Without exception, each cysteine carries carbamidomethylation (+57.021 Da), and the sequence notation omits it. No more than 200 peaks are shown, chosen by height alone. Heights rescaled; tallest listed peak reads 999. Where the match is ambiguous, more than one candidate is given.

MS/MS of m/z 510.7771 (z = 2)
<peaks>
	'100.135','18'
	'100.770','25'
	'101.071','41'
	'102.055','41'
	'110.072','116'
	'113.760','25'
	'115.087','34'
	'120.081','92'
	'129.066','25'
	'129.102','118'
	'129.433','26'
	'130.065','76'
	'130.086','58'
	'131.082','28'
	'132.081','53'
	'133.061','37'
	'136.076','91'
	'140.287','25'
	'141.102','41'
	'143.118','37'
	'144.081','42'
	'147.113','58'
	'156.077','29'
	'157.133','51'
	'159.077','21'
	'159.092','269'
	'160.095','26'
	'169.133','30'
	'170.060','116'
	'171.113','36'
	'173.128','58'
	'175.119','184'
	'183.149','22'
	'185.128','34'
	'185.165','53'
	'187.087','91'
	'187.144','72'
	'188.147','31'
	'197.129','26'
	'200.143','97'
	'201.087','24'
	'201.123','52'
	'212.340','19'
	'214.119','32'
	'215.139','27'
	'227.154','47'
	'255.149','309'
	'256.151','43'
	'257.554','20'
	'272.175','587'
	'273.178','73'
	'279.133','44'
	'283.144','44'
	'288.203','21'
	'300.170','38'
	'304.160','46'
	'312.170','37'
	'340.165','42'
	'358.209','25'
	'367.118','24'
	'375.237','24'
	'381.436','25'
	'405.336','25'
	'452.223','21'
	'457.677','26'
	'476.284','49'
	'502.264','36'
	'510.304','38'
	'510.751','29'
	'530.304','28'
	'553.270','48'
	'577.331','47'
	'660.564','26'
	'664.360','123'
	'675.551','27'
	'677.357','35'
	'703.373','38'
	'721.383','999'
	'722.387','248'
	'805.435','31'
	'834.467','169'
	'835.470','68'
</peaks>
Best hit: WIGSTTTVR (0.99)
Mods: none
Elemental formula: C45H73N13O14
Theoretical neutral mass: 1019.5400 Da
Error: -0.3 ppm
Explained intensity: 53%
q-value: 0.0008
Source protein: Methyltransferase (Rv3528c, I6YGE4)
Residues: 137-145
Taxon: Mycobacterium tuberculosis
Neutral mass: 1019.540 Da
Peptide ends: one end was not made by the enzyme
Order taken from the database: T7-V8
Identified fragments: [(175.119, "y1"), (375.237, "y3"), (476.284, "y4"), (577.331, "y5"), (664.360, "y6"), (721.383, "y7"), (834.467, "y8"), (300.170, "b2"), (358.209, "y3-NH3"), (703.373, "y7-H2O"), (272.175, "a2"), (502.264, "p-NH3(2+)"), (143.118, "internal IG-CO"), (171.113, "internal IG"), (173.128, "internal TV-CO"), (201.123, "internal TV"), (159.092, "W immonium"), (160.095, "W immonium+i"), (273.178, "a2+i"), (722.387, "y7+i"), (835.470, "y8+i")]

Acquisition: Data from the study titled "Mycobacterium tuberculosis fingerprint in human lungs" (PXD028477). Species listed for the study: Homo sapiens and Mycobacterium tuberculosis H37Rv. The proteins were cleaved with trypsin. The instrument in this experiment was Q Exactive HF-X.